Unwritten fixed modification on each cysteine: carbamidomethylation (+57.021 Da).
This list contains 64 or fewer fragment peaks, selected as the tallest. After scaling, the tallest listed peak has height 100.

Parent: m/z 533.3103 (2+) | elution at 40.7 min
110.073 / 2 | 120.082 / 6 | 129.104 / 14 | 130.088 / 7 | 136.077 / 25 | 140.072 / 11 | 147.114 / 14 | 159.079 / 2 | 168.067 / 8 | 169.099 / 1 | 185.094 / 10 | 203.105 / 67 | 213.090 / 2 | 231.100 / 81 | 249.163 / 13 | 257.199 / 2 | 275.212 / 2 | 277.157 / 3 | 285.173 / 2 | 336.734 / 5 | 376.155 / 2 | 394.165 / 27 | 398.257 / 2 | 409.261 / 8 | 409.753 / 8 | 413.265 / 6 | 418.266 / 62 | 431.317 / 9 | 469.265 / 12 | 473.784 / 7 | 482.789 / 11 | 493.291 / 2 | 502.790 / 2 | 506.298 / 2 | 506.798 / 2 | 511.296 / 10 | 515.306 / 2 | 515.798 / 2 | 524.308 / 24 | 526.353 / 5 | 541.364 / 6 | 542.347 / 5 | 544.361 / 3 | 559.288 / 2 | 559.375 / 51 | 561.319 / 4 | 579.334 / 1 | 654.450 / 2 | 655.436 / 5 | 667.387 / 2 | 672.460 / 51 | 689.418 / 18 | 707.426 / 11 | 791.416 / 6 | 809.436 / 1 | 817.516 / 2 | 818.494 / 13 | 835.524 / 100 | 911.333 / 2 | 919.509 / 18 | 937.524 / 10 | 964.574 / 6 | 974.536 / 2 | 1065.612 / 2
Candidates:
1) TEYIQRKK (99%)
Formula: C47H80N14O14; Share of listed intensity explained: 83%; Protein match: Fructose-1,6-bisphosphatase 1 (FBP1, P09467); Location: 225-232; Taxon: Homo sapiens; Observed mass: 1064.606 Da
What each peak is:
110.073 / 2 (?) | 120.082 / 6 (?) | 129.104 / 14 (y1-H2O+) | 130.088 / 7 (y1-NH3+) | 136.077 / 25 (Imm-Y) | 140.072 / 11 (?) | 147.114 / 14 (y1+) | 159.079 / 2 (?) | 168.067 / 8 (?) | 169.099 / 1 (?) | 185.094 / 10 (?) | 203.105 / 67 (a2+) | 213.090 / 2 (b2-H2O+) | 231.100 / 81 (b2+) | 249.163 / 13 (int YI-CO) | 257.199 / 2 (y2-H2O+) | 275.212 / 2 (y2+) | 277.157 / 3 (int YI) | 285.173 / 2 (int QR) | 336.734 / 5 (y5++) | 376.155 / 2 (b3-H2O+) | 394.165 / 27 (b3+) | 398.257 / 2 (int IQR) | 409.261 / 8 (?) | 409.753 / 8 (y6-NH3++) | 413.265 / 6 (int QRK) | 418.266 / 62 (y6++) | 431.317 / 9 (y3+) | 469.265 / 12 (?) | 473.784 / 7 (y7-H2O++) | 482.789 / 11 (y7++) | 493.291 / 2 (?) | 502.790 / 2 (?) | 506.298 / 2 (?) | 506.798 / 2 (?) | 511.296 / 10 (?) | 515.306 / 2 (?) | 515.798 / 2 (?) | 524.308 / 24 (p-H2O++) | 526.353 / 5 (int IQRK) | 541.364 / 6 (y4-H2O+) | 542.347 / 5 (y4-NH3+) | 544.361 / 3 (?) | 559.288 / 2 (?) | 559.375 / 51 (y4+) | 561.319 / 4 (int YIQR) | 579.334 / 1 (?) | 654.450 / 2 (?) | 655.436 / 5 (y5-NH3+) | 667.387 / 2 (?) | 672.460 / 51 (y5+) | 689.418 / 18 (?) | 707.426 / 11 (?) | 791.416 / 6 (b6+) | 809.436 / 1 (?) | 817.516 / 2 (?) | 818.494 / 13 (y6-NH3+) | 835.524 / 100 (y6+) | 911.333 / 2 (?) | 919.509 / 18 (b7+) | 937.524 / 10 (?) | 964.574 / 6 (y7+) | 974.536 / 2 (?) | 1065.612 / 2 (p+)

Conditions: Biological source: Homo sapiens. Fragmentation technique: HCD.